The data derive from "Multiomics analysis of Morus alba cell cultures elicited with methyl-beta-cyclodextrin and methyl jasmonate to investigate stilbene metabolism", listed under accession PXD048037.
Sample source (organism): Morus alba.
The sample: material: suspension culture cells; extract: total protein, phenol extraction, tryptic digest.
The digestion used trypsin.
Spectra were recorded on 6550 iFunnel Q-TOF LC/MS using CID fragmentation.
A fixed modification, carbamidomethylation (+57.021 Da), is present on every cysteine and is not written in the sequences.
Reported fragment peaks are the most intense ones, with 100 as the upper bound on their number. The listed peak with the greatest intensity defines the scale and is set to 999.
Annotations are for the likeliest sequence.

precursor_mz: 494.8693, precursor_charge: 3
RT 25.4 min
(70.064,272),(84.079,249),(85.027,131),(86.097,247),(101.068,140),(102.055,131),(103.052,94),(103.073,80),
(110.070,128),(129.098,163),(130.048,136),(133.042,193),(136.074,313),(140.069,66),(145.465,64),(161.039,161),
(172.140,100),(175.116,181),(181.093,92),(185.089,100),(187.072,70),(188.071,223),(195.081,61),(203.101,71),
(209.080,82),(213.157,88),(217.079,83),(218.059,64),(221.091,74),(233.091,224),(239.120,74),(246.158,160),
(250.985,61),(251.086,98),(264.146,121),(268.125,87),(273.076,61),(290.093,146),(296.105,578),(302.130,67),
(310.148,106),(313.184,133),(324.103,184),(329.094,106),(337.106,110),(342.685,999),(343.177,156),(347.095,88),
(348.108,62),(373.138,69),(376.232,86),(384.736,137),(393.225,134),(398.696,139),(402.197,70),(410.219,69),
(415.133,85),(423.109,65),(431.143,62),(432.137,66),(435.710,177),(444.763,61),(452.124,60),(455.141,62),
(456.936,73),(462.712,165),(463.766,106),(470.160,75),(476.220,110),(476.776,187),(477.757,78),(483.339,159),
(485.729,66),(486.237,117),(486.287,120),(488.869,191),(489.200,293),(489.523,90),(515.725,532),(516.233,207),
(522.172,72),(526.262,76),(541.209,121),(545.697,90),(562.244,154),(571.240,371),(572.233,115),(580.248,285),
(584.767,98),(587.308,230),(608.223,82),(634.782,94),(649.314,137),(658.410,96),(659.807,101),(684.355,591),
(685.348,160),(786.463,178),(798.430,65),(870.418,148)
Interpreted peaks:
mz,ion
175.116,y_1
246.158,y_2
393.225,y_3
587.308,y_5
684.355,y_6
342.685,y_6++
870.418,y_8
435.710,y_8++
515.725,y_9++
580.248,y_10++
324.103,b_2
545.697,b_9++
398.696,y_7-NH3++
571.240,y_10-H2O++
133.042,a_1
296.105,a_2
488.869,parent-H2O+++
489.200,parent-NH3+++
187.072,int(GE)
218.059,int(CG)
70.064,imm P
102.055,imm E
110.070,imm H
136.074,imm Y
Sequence: CYECGEPGHFAR, probability 0.99
PTMs: only the fixed ones
Monoisotopic mass: 1481.5816 Da
Explained intensity: 44%
Precursor neutral mass: 1481.586 Da